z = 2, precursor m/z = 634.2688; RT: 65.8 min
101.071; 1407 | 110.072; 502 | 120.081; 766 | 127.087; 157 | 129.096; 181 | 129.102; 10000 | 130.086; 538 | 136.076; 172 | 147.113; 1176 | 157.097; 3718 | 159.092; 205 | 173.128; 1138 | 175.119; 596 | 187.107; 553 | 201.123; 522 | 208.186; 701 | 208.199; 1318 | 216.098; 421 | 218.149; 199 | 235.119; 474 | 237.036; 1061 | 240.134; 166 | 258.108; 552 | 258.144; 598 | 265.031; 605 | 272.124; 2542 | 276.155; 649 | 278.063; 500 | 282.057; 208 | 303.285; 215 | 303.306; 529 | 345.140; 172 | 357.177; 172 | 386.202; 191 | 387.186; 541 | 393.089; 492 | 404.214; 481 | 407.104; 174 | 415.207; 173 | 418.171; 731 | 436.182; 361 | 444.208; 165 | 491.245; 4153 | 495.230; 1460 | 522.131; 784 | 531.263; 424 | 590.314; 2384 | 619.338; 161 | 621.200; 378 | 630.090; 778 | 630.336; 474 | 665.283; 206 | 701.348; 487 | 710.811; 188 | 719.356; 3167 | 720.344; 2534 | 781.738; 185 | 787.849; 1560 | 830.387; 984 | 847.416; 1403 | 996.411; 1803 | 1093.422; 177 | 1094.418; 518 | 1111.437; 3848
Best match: GVDC(+45.99)QEVSQEK (99%)
Modified residues: methylthio (MMTS) blocking on C4 | Formula: C49H82N14O21S2 | Matched intensity: 73% | Bond coverage: 9 of 10 | Protein: Transcriptional regulator ATRX (Atrx, Q61687) | Residues: 594-604 | Species: Mus musculus | Precursor neutral mass: 1266.523 Da | Order taken from the database: G1-V2
Fragment annotation:
129.102,a2
491.245,y4
1111.437,y9
157.097,b2
719.356,y6
272.124,b3
590.314,y5
996.411,y8
101.071,immonium Q
847.416,y7
147.113,y1
237.036,int. DC(+45.99)-CO
830.387,y7-NH3
522.131,int. DC(+45.99)QE
276.155,y2
265.031,int. DC(+45.99)
258.144,y2-H2O
187.107,int. VS
258.108,int. QE
387.186,y3-NH3
130.086,y1-NH3
1094.418,y9-NH3
278.063,int. C(+45.99)Q
393.089,int. DC(+45.99)Q
701.348,y6-H2O
404.214,y3
216.098,int. SQ
386.202,y3-H2O
1093.422,y9-H2O
407.104,int. C(+45.99)QE
415.207,y7-H2O++
345.140,int. SQE
357.177,int. QEV
444.208,int. QEVS

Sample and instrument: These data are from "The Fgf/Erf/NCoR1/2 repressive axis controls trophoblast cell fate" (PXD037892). Sample species: Mus musculus. Conditions of this sample: strain: TSGFP trophoblast stem cell line; material: trophoblast stem cells; genotype: Tbl1x-3xFlag overexpression; treatment: PD0325901; dose: 3 µM; extract: anti-FLAG co-immunoprecipitation of nuclear extract, on-bead digest; method: Q Exactive HF. Proteins were digested with trypsin. The method of fragmentation was HCD.